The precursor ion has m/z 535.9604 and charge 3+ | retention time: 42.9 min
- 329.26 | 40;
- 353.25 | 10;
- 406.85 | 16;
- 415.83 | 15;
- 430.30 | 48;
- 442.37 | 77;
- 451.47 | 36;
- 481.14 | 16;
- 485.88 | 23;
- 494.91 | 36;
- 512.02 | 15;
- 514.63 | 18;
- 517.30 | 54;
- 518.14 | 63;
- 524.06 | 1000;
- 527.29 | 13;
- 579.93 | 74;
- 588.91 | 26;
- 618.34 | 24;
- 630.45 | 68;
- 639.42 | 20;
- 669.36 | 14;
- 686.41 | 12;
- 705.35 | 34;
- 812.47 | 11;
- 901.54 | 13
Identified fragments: 329.26 -> y3+; 430.30 -> y4+; 618.34 -> y6+; 705.35 -> y7+; 686.41 -> b4+; 901.54 -> b7+; 451.47 -> b7++; 494.91 -> b8++; 588.91 -> b10++; 442.37 -> b7-H2O++; 485.88 -> b8-H2O++; 579.93 -> b10-H2O++; 630.45 -> b11-H2O++
Top hit: [TMT6plex]-LETLGSASTSTPGR [highly likely]
Mods: a TMT 6/10/11-plex tag on the N-terminus
Error: +1.3 ppm
Matched intensity: 29%
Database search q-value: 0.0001
Protein's organism: Homo sapiens

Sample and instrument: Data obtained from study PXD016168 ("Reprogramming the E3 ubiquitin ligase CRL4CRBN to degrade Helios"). Sample organism: Homo sapiens. Sample details: run type: fraction series; strain: Jurkat; material: cells; health: T-cell acute lymphoblastic leukemia cell line; time: 4 hours; tmt channels: vehicle (DMSO) x3, ALV1 1 µM, ALV2 1 µM; fraction: 3. Enzyme: trypsin. These are CID spectra acquired on Orbitrap Fusion Lumos. Fragment tolerance: 0.5 m/z.